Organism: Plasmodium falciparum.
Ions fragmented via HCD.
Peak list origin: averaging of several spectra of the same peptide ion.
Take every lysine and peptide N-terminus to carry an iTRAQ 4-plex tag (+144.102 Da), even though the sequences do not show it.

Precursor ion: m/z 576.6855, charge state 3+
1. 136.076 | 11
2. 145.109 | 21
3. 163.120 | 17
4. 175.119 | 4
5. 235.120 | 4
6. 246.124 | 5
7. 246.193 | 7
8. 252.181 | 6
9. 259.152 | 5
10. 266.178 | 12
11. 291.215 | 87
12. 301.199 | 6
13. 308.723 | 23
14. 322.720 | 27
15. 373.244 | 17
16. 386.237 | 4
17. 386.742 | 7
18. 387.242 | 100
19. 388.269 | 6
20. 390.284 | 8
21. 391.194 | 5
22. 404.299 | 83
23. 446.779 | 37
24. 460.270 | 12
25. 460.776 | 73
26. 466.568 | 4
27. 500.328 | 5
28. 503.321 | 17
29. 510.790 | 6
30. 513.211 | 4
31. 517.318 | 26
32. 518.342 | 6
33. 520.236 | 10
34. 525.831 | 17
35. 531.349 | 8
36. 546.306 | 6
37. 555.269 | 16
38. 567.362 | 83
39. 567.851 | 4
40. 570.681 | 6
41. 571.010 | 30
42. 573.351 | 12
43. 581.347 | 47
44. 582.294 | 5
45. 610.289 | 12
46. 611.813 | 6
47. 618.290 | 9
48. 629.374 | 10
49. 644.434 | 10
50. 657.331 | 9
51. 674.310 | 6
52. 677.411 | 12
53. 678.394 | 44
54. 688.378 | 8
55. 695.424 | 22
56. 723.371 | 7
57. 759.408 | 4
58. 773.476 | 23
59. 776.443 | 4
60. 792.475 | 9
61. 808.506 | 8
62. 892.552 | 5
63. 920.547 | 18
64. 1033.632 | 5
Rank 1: NKLEFLQYLK (confidence 99%)
Molecular formula: C74[13C]9H134N17[15N]3O19; Intensity explained: 68%; Bond coverage: 9 of 9
Peaks accounted for: 387.24 b4++, 291.22 y1, 567.36 y3, 404.30 y2, 460.78 b5++, 581.35 b7++, 678.39 y4-NH3, 571.01 parent-NH3+++, 322.72 b3++, 517.32 b6++, 773.48 b4, 695.42 y4, 145.11 whole tag, 920.55 b5, 677.41 y4-H2O, 266.18 b2++, 136.08 immonium Y, 644.43 b3, 808.51 y5, 531.35 b2, 570.68 parent-H2O+++, 1033.63 b6, 892.55 a5, 259.15 b1